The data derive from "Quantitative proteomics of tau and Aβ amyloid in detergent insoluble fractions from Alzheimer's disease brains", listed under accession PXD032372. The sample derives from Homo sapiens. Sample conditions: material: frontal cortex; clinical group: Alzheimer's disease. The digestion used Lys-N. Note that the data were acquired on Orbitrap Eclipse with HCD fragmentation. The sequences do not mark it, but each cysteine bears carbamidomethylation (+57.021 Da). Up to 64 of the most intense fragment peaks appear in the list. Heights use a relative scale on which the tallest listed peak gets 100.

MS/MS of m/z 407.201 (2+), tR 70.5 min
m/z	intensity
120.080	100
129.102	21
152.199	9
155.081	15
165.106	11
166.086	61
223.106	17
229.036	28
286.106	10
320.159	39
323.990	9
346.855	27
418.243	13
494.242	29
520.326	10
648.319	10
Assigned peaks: 120.080 -> immonium F, 166.086 -> y1, 320.159 -> y3, 494.242 -> b4, 223.106 -> y2, 155.081 -> PG internal, 648.319 -> b6
Top hit: KFSMPGF
Match probability: 0.95
Modifications: none
Formula: C39H56N8O9S
Intensity explained: 66%
Cleavages seen: 3 of 6
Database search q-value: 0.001
Protein: Neuroblast differentiation-associated protein AHNAK (AHNAK, Q09666)
Measured neutral mass: 812.387 Da